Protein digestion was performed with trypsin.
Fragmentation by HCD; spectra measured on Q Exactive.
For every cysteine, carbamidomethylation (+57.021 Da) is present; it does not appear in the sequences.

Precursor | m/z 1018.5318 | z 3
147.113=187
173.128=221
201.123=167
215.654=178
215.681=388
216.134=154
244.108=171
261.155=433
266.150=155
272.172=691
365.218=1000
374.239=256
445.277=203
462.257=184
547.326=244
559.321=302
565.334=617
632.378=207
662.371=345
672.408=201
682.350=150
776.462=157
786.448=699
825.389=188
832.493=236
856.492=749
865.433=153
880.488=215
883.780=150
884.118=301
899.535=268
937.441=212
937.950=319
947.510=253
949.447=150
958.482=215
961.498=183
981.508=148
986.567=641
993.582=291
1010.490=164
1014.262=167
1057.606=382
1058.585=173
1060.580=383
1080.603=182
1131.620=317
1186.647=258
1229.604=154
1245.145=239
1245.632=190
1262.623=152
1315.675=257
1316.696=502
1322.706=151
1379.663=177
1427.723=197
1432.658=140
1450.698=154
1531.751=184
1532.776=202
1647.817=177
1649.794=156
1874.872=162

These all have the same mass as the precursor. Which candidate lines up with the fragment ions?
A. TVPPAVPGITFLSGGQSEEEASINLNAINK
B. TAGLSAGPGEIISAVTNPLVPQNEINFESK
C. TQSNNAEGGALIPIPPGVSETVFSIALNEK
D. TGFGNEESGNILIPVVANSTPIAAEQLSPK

A, sequence TVPPAVPGITFLSGGQSEEEASINLNAINK.

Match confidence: 99%
Peak identities:
* 365.22 = int(VPPA)
* 786.45 = y7
* 986.57 = y9
* 565.33 = b6
* 261.16 = y2
* 1057.61 = y10
* 559.32 = y5
* 899.54 = y8
* 1186.65 = y11
* 1315.68 = y12
* 374.24 = y3
* 547.33 = b6-H2O
* 1245.15 = y24 2+
* 832.49 = b9
* 173.13 = a2
* 445.28 = y4
* 672.41 = y6
* 1427.72 = y13-NH3
* 147.11 = y1
* 1531.75 = y14
* 1080.60 = b11
* 201.12 = b2
* 266.15 = int(PPA)
Probably co-isolated: GWFDSEGQALDGISISDLK, charge 2, m/z 1019.49; its peaks: b2 244.11, y4 462.26, y6 662.37, y9 947.51, y11 1131.62, y15 1532.78, y16 1647.82